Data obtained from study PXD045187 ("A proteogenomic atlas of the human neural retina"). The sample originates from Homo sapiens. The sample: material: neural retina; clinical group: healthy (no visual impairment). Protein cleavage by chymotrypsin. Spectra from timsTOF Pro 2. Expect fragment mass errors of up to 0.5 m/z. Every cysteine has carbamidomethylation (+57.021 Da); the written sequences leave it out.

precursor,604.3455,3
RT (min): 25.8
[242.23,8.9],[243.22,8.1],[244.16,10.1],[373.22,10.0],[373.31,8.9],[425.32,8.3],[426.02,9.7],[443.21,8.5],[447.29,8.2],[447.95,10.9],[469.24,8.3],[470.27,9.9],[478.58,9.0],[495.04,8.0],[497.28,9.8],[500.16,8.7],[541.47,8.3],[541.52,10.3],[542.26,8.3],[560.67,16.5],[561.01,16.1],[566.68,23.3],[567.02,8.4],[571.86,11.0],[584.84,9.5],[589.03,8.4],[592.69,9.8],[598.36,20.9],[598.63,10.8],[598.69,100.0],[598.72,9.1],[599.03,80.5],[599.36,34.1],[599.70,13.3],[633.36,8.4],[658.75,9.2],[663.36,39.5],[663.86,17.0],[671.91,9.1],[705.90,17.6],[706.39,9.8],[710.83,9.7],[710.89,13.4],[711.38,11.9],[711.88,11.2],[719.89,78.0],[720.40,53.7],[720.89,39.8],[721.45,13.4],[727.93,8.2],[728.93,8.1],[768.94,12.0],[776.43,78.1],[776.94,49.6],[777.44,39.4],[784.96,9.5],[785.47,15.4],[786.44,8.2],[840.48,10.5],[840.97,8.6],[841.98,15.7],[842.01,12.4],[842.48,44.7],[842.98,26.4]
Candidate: KDIIRQPSEEEIIKL
Confidence in the match: 99%
PTMs: none
Precursor mass error: -2.9 ppm
Bond coverage: 9 of 14
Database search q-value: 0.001
Protein match: Astrocytic phosphoprotein PEA-15 (PEA15, Q15121)
Residues the ladder does not order: R5-E10
Assigned peaks: b10 2+ at 599.03, b13 2+ at 776.43, b12 2+ at 719.89, b11 2+ at 663.36, y14 2+ at 841.98, b14 2+ at 840.48, b2 at 244.16, y3 at 373.22, b4 at 470.27, y2-H2O at 242.23, y12 2+ at 727.93